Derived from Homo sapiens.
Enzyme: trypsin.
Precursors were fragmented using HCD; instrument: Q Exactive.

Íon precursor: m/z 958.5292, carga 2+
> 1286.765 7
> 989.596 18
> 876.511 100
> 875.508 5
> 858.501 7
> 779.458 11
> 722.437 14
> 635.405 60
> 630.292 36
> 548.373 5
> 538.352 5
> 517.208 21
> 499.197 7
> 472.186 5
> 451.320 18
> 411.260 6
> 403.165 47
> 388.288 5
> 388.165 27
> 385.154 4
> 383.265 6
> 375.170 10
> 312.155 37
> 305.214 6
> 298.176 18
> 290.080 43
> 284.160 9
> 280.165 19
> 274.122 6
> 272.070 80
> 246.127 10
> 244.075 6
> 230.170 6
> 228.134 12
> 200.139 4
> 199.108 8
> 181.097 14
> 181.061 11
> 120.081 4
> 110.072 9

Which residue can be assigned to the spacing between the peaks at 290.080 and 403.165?
The interval measures 113.085 and matches leucine or isoleucine (L/I), residue mass 113.084.

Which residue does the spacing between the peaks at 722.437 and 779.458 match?
The observed gap, 57.021, agrees with the residue mass of glycine (G), 57.021.

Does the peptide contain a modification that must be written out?
Yes: acetylation on the N-terminus, carbamidomethylation on C2 and a TMTpro tag on K15.

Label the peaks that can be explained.
  451.320 y1 +K(+304.21)
  538.352 y2 +S
  635.405 y3 +P
  722.437 y4 +S
  779.458 y5 +G
  876.511 y6 +P
  989.596 y7 +L
  1286.765 y10 +PTV
  290.080 b2 +(+42.01)-SC(+57.02)
  403.165 b3 +I
  517.208 b4 +N
  630.292 b5 +L
  858.501 y6-H2O
  272.070 b2-H2O
  385.154 b3-H2O
  499.197 b4-H2O
  375.170 a3
  181.097 internal-PT-H2O
  199.108 internal-PT
  200.139 internal-IN-CO
  228.134 internal-IN
  246.127 internal-C(+57.02)I-CO
  274.122 internal-C(+57.02)I
  280.165 internal-PTV-H2O
  298.176 internal-PTV
  388.165 internal-C(+57.02)IN
  411.260 internal-LPTV
  305.214 tag ion

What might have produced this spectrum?
(+42.01)-SC(+57.02)INLPTVLPGSPSK(+304.21)
Match confidence: high, 99%

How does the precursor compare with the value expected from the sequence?
Computed m/z 958.5277, giving +1.5 ppm error.

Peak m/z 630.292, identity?
mz=630.292; ion=b5; description=the first 5 residues (SCINL), charge 1+

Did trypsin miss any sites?
Zero missed sites.